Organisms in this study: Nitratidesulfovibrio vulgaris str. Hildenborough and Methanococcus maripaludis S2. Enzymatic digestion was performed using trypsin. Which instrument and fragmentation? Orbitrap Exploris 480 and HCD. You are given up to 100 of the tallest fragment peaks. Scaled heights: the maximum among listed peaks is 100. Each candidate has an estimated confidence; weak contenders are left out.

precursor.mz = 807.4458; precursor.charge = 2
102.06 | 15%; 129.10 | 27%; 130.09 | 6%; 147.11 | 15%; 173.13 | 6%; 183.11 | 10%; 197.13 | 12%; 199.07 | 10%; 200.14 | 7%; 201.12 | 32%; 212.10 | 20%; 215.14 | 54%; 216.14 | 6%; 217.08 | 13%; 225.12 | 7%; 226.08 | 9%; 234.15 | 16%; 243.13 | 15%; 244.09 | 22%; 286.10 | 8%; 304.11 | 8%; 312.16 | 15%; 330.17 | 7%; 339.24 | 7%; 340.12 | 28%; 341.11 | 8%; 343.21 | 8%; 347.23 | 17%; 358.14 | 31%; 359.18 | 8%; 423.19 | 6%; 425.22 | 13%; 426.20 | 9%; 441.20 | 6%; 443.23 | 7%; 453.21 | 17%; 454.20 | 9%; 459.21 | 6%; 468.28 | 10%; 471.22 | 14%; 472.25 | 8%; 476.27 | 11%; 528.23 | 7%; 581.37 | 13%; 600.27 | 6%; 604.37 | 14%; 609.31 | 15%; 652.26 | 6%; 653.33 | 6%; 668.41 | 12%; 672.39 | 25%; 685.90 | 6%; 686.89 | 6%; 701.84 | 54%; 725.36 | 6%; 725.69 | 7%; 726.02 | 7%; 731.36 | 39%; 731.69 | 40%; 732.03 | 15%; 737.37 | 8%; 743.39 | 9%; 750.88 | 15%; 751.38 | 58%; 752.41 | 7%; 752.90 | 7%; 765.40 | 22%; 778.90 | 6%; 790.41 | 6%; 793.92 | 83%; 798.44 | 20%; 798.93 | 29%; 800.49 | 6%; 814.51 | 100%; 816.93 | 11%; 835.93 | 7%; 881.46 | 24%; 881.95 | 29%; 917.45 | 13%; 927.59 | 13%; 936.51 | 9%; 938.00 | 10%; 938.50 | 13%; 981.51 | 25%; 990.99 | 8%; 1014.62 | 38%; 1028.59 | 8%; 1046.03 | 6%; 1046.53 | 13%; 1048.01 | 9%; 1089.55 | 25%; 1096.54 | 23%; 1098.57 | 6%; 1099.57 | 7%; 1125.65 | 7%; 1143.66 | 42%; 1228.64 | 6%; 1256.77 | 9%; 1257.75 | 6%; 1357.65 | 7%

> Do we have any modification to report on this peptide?
None to report.

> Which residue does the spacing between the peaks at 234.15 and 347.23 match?
Taking the difference yields 113.08, in agreement with leucine or isoleucine (L/I), residue mass 113.08.

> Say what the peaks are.
147.11 -> y1 +K; 234.15 -> y2 +S; 347.23 -> y3 +L; 476.27 -> y4 +E; 604.37 -> y5 +K; 814.51 -> y7 +PI; 927.59 -> y8 +I; 1014.62 -> y9 +S; 1143.66 -> y10 +E; 1256.77 -> y11 +L; 685.90 -> y12++ +N; 244.09 -> b2 +EN; 358.14 -> b3 +N; 471.22 -> b4 +L; 600.27 -> b5 +E; 129.10 -> y1-H2O; 130.09 -> y1-NH3; 1125.65 -> y10-H2O; 226.08 -> b2-H2O; 340.12 -> b3-H2O; 341.11 -> b3-NH3; 453.21 -> b4-H2O; 454.20 -> b4-NH3; 102.06 -> a1; 443.23 -> a4; 798.44 -> precursor-H2O++; 798.93 -> precursor-NH3++; 312.16 -> internal-LES-H2O; 330.17 -> internal-LES; 339.24 -> internal-PIK; 468.28 -> internal-PIKE; 581.37 -> internal-PIKEL

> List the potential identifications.
ENNLESIPIKELSK 99%
Further peaks fit a co-eluting peptide: EVPNFYNAKEEYGIGVHEAPR [z=3] - 343.21 -> y3; 472.25 -> y4; 609.31 -> y5; 765.40 -> y7; 1098.57 -> y10